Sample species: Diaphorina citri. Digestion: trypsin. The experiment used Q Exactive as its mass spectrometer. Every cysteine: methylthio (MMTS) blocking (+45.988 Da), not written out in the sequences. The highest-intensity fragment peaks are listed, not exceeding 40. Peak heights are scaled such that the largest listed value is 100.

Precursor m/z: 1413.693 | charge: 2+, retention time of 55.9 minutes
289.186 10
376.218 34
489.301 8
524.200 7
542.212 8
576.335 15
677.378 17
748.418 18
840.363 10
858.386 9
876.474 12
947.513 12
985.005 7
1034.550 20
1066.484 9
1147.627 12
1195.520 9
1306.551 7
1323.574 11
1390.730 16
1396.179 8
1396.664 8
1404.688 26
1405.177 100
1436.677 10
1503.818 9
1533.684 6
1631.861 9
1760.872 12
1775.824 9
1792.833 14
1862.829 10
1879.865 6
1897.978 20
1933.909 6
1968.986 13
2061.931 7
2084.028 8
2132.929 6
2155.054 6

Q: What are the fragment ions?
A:
289.186: y(3) +AAK
376.218: y(4) +S
489.301: y(5) +I
576.335: y(6) +S
677.378: y(7) +T
748.418: y(8) +A
876.474: y(9) +Q
947.513: y(10) +A
1034.550: y(11) +S
1147.627: y(12) +L
1390.730: y(14) +NE
1503.818: y(15) +L
1631.861: y(16) +Q
1760.872: y(17) +E
1897.978: y(18) +H
1968.986: y(19) +A
985.005: y(19)++
2084.028: y(20) +D
2155.054: y(21) +A
858.386: b(8)
1066.484: b(10) +AH
1195.520: b(11) +E
1323.574: b(12) +Q
1436.677: b(13) +L
840.363: b(15)++ +NE
1792.833: b(16) +L
1879.865: b(17) +S
542.212: b(5)-NH3
1306.551: b(12)-NH3
1533.684: b(14)-NH3
1775.824: b(16)-NH3
1862.829: b(17)-NH3
1933.909: b(18)-NH3
2061.931: b(19)-NH3
1404.688: precursor-H2O++
1405.177: precursor-NH3++

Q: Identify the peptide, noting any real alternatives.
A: QAETELADAHEQLNELSAQATSISAAK, probability 99%

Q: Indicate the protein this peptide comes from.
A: Myosin heavy chain, muscle-like (LOC103512418, A0A3Q0IZQ4), residues 968 to 994.

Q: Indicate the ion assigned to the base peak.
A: The ion precursor-NH3++ accounts for m/z 1405.177: the whole peptide after loss of ammonia.

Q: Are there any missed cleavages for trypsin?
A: No, none.

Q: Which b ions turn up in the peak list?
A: b8, b10, b11, b12, b13, b15, b16 and b17.